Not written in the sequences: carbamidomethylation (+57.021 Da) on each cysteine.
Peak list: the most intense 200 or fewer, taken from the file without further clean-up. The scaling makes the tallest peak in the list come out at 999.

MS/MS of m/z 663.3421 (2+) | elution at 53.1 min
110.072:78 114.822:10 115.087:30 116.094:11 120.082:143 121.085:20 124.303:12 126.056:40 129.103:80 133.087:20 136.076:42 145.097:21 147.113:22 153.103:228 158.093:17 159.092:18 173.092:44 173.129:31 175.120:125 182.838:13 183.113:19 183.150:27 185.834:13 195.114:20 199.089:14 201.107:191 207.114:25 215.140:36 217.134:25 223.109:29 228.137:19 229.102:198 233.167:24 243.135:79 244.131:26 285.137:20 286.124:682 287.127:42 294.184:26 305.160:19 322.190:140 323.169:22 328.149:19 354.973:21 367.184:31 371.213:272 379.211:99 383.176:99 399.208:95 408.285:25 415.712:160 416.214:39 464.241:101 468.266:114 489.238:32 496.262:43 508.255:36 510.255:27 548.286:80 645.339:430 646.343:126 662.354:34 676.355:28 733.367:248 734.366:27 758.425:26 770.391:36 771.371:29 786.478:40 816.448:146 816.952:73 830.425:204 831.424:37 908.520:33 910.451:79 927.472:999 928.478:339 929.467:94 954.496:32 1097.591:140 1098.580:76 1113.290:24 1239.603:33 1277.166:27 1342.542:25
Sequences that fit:
  PMGLPPPQEFGR [99%]
Modified residues: none | Elemental formula: C60H92N16O16S | Calculated mass: 1324.6598 Da | Precursor mass error: +7.4 ppm | Share of listed intensity explained: 62% | Bonds covered: 8 of 11 | Protein match: TBC1 domain family member 25 (TBC1D25, Q3MII6) | Species: Homo sapiens | Measured neutral mass: 1324.670 Da | Residues whose order the peaks leave open: P1-M2, P7-Q8, F10-G11
Fragment ions: y8 927.472 | b3 286.124 | y8 iso1 928.478 | a4 371.213 | y6 733.367 | y7 830.425 | b2 229.102 | a2 201.107 | y7^2 415.712 | Imm-F 120.082 | y10 1097.591 | y1 175.120 | a5 468.266 | y8^2 464.241 | y3 379.211 | b4 399.208 | b9-18 929.467 | y8-17 910.451 | b5 496.262 | b3 iso1 287.127 | y7^2 iso1 416.214 | y7 iso1 831.424 | y4 508.255 | y6^2 367.184 | y6 iso1 734.366 | int. PP 195.114 | Imm-F iso1 121.085 | y1-17 158.093

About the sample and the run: Species sampled: Homo sapiens. Fragmentation | HCD.